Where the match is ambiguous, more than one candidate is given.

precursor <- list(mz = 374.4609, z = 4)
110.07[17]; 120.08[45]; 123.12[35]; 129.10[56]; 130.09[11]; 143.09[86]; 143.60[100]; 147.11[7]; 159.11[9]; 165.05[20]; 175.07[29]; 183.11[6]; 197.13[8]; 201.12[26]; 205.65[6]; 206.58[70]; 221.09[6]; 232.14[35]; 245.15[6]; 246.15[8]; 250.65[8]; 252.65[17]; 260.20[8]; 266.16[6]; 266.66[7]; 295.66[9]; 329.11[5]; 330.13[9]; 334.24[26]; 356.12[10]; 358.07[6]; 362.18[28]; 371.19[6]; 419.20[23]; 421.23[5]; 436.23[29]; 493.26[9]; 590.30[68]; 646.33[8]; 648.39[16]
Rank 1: EIHGINIKPGGFGR
Certainty: very likely, 90%
Formula: C67H107N21O18
Monoisotopic mass: 1493.8103 Da
Error: +2.8 ppm
Intensity explained: 31%
Backbone bonds with an ion: 4 of 13
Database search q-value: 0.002
Peak labels:
y2	232.14
y4	436.23
y5	493.26
y6	590.30
y6²⁺	295.66
b3-H2O	362.18
b4-H2O	419.20
b6-H2O	646.33
immonium H	110.07
immonium F	120.08

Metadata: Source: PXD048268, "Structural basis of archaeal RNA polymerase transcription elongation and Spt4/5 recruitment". In terms of species, the sample is from Pyrococcus furiosus. Sample details: material: His-tag affinity eluate from cell lysate; genotype: His-tagged rpoD (RNA polymerase subunit D); treatment: pulldown bait: His-tagged RNA polymerase; time: 12 hours growth; medium: half-strength SME with yeast extract, peptone, pyruvate; setting: 95 °C, anaerobic. Proteins were cut into peptides with trypsin. These spectra were measured on Q Exactive HF.